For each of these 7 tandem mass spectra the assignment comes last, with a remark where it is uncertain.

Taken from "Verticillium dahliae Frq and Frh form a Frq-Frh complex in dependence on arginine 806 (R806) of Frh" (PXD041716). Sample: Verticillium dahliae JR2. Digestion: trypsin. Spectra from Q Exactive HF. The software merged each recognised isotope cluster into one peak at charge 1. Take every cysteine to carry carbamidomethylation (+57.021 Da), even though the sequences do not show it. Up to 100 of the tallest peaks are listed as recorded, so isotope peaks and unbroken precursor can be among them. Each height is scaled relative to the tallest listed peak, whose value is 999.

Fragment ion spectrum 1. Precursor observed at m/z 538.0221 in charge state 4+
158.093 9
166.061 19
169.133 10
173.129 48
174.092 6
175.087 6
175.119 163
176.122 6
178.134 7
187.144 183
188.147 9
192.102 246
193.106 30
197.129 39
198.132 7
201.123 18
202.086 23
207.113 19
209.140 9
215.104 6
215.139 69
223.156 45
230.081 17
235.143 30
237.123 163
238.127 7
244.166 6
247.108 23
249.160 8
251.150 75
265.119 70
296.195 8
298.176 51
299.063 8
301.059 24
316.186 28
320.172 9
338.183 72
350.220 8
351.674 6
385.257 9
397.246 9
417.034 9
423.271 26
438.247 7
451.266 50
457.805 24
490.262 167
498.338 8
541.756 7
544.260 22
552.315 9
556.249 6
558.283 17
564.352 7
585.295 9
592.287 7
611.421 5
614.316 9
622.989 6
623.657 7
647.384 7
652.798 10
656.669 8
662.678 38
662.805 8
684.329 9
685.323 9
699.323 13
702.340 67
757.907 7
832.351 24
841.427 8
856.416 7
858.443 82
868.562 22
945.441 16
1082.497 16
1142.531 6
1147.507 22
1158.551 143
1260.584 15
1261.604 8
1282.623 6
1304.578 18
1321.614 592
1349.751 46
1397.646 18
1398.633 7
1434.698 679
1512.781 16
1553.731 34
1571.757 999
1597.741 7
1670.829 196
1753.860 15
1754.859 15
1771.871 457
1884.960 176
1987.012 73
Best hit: unidentified

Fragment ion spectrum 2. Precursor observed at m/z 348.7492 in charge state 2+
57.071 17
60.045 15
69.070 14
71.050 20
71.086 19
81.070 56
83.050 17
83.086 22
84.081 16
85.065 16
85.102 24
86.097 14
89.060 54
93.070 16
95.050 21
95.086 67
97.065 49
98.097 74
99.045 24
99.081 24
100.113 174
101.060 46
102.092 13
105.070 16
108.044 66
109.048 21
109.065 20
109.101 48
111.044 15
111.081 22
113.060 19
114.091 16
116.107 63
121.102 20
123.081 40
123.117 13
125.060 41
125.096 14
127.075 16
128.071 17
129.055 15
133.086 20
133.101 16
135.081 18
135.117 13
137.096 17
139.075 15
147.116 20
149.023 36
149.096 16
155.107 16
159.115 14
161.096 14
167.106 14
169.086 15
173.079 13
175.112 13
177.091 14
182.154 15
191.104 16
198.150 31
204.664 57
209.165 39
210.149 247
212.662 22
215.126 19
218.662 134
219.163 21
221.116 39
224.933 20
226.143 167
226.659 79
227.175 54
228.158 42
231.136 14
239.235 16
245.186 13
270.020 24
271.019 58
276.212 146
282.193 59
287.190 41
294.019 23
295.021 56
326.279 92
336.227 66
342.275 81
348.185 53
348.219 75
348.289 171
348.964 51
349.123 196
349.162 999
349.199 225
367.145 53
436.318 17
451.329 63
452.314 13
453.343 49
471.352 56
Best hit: unidentified

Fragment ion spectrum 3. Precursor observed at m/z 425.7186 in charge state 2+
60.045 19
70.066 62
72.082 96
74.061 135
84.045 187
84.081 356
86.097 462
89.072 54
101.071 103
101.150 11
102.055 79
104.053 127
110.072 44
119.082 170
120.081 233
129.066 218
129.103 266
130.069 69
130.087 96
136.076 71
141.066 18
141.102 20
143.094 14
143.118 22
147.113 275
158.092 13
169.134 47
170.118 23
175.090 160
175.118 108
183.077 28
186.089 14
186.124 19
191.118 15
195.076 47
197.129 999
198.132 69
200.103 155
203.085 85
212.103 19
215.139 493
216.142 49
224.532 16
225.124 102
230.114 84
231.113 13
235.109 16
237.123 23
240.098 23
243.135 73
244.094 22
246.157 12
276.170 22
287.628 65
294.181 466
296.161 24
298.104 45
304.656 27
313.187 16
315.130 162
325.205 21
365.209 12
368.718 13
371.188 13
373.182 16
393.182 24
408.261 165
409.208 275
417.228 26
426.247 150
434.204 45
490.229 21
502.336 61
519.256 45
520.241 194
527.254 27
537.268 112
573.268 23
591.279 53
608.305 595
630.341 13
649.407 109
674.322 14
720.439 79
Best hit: EIAQDFK
Match probability: 90%
Close rivals: none
Backbone bonds with an ion: 5 of 6
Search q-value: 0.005
Stretches of unproven order: E1-I2
Explained peaks: 84.045 [Imm-E-H2O], 84.081 [Imm-K-NH3], 86.097 [Imm-L/I], 101.071 [Imm-Q], 102.055 [a1], 120.081 [Imm-F], 129.103 [y1-H2O], 130.087 [y1-NH3], 147.113 [y1], 200.103 [int(AQ)], 215.139 [a2], 216.142 [a2 13C], 225.124 [b2-H2O], 243.135 [b2], 244.094 [int(QD)], 276.170 [y2-H2O], 294.181 [y2], 296.161 [b3-H2O], 304.656 [y5^2+], 313.187 [int(IAQ)], 315.130 [int(AQD)], 409.208 [y3], 519.256 [y4-H2O], 520.241 [y4-NH3], 537.268 [y4], 591.279 [y5-NH3], 608.305 [y5]

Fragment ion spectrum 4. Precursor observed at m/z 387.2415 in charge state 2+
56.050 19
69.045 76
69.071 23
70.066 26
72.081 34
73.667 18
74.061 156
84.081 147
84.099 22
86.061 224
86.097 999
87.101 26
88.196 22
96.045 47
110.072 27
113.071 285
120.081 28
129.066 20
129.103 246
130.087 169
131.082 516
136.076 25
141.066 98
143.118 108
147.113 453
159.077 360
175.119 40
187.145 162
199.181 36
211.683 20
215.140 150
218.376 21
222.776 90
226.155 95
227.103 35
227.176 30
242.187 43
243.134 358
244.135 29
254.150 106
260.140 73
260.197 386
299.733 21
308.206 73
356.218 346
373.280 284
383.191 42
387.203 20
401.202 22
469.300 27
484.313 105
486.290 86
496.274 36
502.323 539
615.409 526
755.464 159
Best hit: GTIELLK
Match probability: 90%
Close rivals: none
Backbone bonds with an ion: 5 of 6
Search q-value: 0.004
Protein match: Dihydrodipicolinate synthase (BJF96_g6072, A0A2J8C0U8)
Residues: 104-110
Stretches of unproven order: G1-T2
Explained peaks: 74.061 [Imm-T], 84.081 [Imm-K-NH3], 86.097 [Imm-L/I], 87.101 [Imm-L/I 13C], 129.103 [y1-H2O], 130.087 [y1-NH3], 131.082 [a2], 141.066 [b2-H2O], 147.113 [y1], 159.077 [b2], 187.145 [int(TI-CO)], 199.181 [int(LL-CO)], 215.140 [int(TI)], 227.176 [int(LL)], 242.187 [y2-H2O], 243.134 [int(IE)], 244.135 [int(IE) 13C], 254.150 [b3-H2O], 260.197 [y2], 308.206 [y5^2+], 356.218 [int(IEL)], 373.280 [y3], 383.191 [b4-H2O], 401.202 [b4], 469.300 [int(IELL)], 484.313 [y4-H2O], 496.274 [b5-H2O], 502.323 [y4], 615.409 [y5]

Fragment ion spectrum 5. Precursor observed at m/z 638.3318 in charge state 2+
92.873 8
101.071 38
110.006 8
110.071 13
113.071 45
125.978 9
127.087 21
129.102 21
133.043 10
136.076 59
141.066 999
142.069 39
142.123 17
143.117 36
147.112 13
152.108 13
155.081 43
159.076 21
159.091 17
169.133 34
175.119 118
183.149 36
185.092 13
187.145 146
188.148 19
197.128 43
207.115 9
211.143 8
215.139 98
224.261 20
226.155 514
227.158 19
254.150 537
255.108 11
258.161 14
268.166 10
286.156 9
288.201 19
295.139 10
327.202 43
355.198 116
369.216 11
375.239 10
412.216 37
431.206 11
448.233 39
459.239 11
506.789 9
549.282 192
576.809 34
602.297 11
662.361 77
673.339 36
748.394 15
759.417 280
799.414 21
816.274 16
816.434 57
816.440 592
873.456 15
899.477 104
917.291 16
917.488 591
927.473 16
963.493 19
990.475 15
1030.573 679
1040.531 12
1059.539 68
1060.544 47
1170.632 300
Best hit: none found

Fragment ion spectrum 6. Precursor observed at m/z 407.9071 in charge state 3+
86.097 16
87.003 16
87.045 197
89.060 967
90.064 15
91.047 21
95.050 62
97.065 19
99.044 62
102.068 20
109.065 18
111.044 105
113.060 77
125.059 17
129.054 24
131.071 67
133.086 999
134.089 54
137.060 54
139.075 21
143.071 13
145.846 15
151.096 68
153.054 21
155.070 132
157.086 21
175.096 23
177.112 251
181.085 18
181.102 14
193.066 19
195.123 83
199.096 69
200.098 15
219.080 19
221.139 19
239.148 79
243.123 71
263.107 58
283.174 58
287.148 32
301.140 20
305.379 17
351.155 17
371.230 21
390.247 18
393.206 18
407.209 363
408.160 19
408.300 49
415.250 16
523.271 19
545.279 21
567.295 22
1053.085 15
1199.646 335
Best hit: not identified

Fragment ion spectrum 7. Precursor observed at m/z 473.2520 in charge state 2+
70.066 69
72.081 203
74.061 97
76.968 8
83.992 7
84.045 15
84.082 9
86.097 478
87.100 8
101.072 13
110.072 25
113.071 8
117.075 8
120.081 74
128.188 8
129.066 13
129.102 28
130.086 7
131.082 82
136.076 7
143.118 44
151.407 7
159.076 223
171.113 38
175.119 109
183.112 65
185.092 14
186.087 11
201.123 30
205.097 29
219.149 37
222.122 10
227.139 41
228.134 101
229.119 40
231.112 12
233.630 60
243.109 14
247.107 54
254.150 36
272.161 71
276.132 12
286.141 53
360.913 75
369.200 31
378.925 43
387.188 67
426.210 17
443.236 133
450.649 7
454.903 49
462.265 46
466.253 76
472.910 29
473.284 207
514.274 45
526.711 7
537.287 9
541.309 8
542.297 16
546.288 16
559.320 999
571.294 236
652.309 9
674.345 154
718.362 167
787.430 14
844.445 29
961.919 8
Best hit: TGLDPSTVR
Match probability: 90%
Close rivals: none
Backbone bonds with an ion: 6 of 8
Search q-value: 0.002
Stretches of unproven order: S6-V8
Explained peaks: 70.066 [Imm-P], 72.081 [Imm-V], 74.061 [a1], 86.097 [Imm-L/I], 87.100 [Imm-L/I 13C], 131.082 [a2], 143.118 [int(GL-CO)], 159.076 [b2], 171.113 [int(GL)], 175.119 [y1], 183.112 [int(TV-H2O)], 185.092 [int(PS)], 201.123 [int(TV)], 229.119 [int(LD)], 254.150 [b3-H2O], 272.161 [b3], 286.141 [int(GLD)], 387.188 [b4], 462.265 [y4], 541.309 [y5-H2O], 542.297 [y5-NH3], 559.320 [y5], 674.345 [y6], 787.430 [y7], 844.445 [y8]